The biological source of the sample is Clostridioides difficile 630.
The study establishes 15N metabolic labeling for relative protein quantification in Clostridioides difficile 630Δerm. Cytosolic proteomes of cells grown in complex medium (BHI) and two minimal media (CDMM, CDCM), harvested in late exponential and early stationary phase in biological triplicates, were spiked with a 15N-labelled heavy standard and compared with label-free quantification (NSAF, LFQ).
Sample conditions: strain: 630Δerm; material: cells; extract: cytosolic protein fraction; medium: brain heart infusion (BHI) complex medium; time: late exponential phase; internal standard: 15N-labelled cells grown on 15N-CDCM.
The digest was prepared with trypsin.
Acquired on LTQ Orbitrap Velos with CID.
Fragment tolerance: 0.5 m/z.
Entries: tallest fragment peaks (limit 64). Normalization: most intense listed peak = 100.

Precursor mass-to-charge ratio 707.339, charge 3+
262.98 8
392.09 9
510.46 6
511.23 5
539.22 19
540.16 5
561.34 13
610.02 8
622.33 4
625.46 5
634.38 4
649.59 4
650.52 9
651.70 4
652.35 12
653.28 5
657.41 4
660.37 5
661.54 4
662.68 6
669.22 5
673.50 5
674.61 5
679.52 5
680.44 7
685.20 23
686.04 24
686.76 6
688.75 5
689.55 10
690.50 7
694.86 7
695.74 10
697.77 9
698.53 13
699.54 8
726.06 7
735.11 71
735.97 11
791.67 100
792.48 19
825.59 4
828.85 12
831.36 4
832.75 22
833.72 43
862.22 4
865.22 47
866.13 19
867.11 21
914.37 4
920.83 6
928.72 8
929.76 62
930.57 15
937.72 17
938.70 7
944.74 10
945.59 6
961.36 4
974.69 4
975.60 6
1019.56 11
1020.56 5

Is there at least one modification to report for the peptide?
Yes, it is modified: oxidation on M2.

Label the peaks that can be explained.
y5 (561.34) | y6 +V (660.37) | y9 +PDF (1019.56) | y9^2 (510.46) | y13^2 (735.11) | y14^2 +I (791.67) | y15^2 +F (865.22) | y16^2 +E (929.76) | b3 +DM[+15.9949]E (392.09) | b4 +F (539.22) | b5 +I (652.35) | b11^2 (657.41) | b5-H2O (634.38) | b4 isotope (540.16) | b5 isotope (653.28) | y9 isotope (1020.56)

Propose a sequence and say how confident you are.
DM[+15.9949]EFIAYSKPDFVTIDGR
Probability correct: 99%
Close rivals: none

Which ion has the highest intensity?
m/z 791.67 is y14^2: the last 14 residues (IAYSKPDFVTIDGR), charge 2+.

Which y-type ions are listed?
y5, y6, y9, y13, y14, y15 and y16.

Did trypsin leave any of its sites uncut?
No missed cleavages.

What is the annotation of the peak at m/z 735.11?
m/z 735.11: y13^2, the last 13 residues (AYSKPDFVTIDGR), charge 2+.